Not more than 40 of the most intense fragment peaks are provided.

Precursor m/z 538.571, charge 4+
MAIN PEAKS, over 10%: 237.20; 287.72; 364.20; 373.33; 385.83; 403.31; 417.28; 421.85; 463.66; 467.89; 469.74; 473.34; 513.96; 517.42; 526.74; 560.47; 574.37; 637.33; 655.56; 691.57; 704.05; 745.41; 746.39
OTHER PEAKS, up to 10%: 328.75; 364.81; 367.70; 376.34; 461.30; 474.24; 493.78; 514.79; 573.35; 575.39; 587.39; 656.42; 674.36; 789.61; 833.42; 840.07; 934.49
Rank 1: [+229.1629]-MVITAPPVTNQPVTPK[+229.1629]
Certainty: 99%
Not ruled out: none close
Elemental formula: C92[13C]8H169N21[15N]2O26S; Bond coverage: 8 of 15; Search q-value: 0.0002; Protein: Transcription initiation factor TFIID subunit 8 (TAF8, Q7Z7C8); Position in protein: 117-132; Measured neutral mass: 2150.255 Da
Fragment ions:
* 237.20 = y(2)++
* 373.33 = b(5)++
* 376.34 = y(1)
* 385.83 = y(5)++
* 421.85 = b(6)++
* 473.34 = y(2)
* 474.24 = y(2) iso1
* 573.35 = b(3)
* 574.37 = y(3)
* 575.39 = y(3) iso1
* 655.56 = y(10)++
* 674.36 = b(4)
* 691.57 = b(11)++
* 704.05 = y(11)++
* 745.41 = b(5)
* 746.39 = b(5) iso1
* 789.61 = b(13)++
* 840.07 = b(14)++

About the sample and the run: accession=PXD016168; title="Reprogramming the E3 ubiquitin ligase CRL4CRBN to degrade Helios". The analysed material came from Homo sapiens. The enzyme used for digestion was trypsin. Fragmentation: CID; instrument: Orbitrap Fusion Lumos. The fragment scans are low resolution (about ±0.5 m/z).